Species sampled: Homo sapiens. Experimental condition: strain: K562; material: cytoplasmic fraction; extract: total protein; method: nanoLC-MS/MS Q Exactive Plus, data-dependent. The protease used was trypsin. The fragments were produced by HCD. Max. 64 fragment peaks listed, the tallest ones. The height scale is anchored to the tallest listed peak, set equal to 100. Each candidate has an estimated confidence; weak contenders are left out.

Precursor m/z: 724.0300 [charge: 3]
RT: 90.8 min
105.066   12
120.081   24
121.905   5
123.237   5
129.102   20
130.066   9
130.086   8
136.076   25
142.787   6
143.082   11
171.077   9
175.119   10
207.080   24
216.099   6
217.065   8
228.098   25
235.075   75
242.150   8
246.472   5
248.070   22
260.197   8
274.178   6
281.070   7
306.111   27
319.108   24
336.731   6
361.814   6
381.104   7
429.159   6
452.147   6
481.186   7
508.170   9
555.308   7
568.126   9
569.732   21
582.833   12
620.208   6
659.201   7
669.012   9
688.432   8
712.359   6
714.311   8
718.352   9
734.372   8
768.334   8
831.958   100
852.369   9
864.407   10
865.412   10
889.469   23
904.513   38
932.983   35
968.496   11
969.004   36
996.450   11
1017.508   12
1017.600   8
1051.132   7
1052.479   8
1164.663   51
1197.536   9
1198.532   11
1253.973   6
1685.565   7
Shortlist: {"M(ox)SASDPNSSIFLTDTAKQIK": "fairly high, 90%"}
PTMs: oxidation on M1
Precursor error: +2.7 ppm
Share of listed intensity explained: 54%
Backbone bonds with an ion: 9 of 19
From protein: Tryptophan--tRNA ligase, cytoplasmic (WARS1, P23381)
Protein's organism: Homo sapiens
Residues whose order the peaks leave open: M1-S2, P6-I10, T13-D14, T15-Q18, I19-K20
Peak annotations: imm F at 120.081, y(1)-H2O at 129.102, y(1)-NH3 at 130.086, b(2)-CH4SO at 171.077, a(2) at 207.080, b(2)-H2O at 217.065, b(2) at 235.075, int(QI) at 242.150, y(2) at 260.197, b(3) at 306.111, b(5) at 508.170, y(10)(2+) at 582.833, y(6) at 688.432, p-NH3(3+) at 718.352, y(15)(2+) at 831.958, y(16)(2+) at 889.469, y(8) at 904.513, y(17)(2+) at 932.983, y(18)(2+) at 968.496, y(9) at 1017.600, y(10) at 1164.663